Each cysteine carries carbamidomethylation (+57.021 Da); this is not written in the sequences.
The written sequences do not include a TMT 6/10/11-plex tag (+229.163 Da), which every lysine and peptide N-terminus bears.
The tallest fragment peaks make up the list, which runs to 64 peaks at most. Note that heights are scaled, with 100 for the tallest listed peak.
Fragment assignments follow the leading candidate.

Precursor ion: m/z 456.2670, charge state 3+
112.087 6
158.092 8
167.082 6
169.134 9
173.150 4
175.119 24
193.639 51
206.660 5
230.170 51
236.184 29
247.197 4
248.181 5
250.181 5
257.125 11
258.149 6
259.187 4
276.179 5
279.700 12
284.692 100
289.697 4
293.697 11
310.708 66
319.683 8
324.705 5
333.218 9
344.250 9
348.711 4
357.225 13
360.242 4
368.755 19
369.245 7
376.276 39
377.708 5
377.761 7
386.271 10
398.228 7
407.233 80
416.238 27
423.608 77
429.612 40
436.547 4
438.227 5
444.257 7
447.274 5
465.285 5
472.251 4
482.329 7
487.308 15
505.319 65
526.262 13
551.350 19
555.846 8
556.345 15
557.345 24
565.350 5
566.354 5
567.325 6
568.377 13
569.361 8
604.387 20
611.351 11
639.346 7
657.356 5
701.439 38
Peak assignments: {"y1 +K": 376.276, "y2 +E": 505.319, "y3 +V": 604.387, "y4 +P": 701.439, "b1 +R": 386.271, "b1++": 193.639, "b2++ +L": 250.181, "y2-H2O": 487.308, "b2-NH3": 482.329, "b3-H3PO4": 568.377, "b3-H3PO4++": 284.692, "b4-H3PO4++": 333.218, "b6-H3PO4++": 447.274, "parent-H3PO4+++": 423.608, "imm R-NH3": 112.087, "intact tag": 230.170}
Rank 1: RLS(+79.97)PVEK
Assignment confidence: near certain
Modified residues: phosphorylation on S3
Precursor mass error: +0.3 ppm
Explained intensity: 46%
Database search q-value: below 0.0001
Taxon: Mus musculus
Precursor neutral mass: 1365.779 Da
Order not shown by the fragments: none

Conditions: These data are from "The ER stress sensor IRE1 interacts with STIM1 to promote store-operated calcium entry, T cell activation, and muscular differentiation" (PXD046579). This sample is of Mus musculus origin. Lysis, trypsin digestion, TMT labelling, pooling, Fe-NTA phosphopeptide enrichment; nanoLC C18 180 min gradient on Orbitrap Fusion Lumos, DDA with HCD MS2 in Orbitrap. Sample conditions: strain: mouse embryonic fibroblasts; material: cells; medium: 25 mM glucose medium; extract: Fe-NTA phosphopeptide enrichment; mixed genotypes: IRE1 knockout and IRE1 knockout with IRE1-HA re-expression. The digesting enzyme was trypsin. Instrument: Orbitrap Fusion Lumos, HCD.